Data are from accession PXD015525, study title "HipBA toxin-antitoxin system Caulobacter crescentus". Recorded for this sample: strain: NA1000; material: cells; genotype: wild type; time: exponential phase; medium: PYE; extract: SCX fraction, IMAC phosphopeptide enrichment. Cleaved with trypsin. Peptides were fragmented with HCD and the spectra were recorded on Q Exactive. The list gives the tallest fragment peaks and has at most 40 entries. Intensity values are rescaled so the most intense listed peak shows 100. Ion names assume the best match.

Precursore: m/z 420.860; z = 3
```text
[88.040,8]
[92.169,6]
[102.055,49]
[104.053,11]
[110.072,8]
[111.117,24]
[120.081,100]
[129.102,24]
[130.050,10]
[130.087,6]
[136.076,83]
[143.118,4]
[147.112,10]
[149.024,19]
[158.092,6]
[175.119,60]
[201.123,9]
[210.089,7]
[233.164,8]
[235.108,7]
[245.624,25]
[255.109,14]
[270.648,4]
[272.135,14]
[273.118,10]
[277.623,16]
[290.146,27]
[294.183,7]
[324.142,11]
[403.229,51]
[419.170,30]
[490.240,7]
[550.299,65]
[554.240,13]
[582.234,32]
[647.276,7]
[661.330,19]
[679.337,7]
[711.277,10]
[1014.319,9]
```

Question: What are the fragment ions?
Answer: {"175.119": "y1 +R", "290.146": "y2 +D", "403.229": "y3 +L", "550.299": "y4 +F", "679.337": "y5 +E", "272.135": "b2 +DR", "419.170": "b3 +M[Oxidation]", "210.089": "b3++", "582.234": "b4 +Y", "711.277": "b5 +E", "158.092": "y1-NH3", "273.118": "y2-NH3", "661.330": "y5-H2O", "255.109": "b2-NH3", "647.276": "b5-CH4SO", "88.040": "a1", "554.240": "a4", "102.055": "Imm-E", "104.053": "Imm-M", "120.081": "Imm-F", "136.076": "Imm-Y"}

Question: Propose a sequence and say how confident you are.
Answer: DRM[Oxidation]YEFLDR
Confidence: near certain, 99%

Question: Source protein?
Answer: Large ribosomal subunit protein uL5 (rplE, B8H4E6), residues 100 to 108.

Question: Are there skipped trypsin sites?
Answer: 1 (after R2).

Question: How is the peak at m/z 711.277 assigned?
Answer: The signal at m/z 711.277 is annotated b5: the first 5 residues (DRMYE), charge 1+.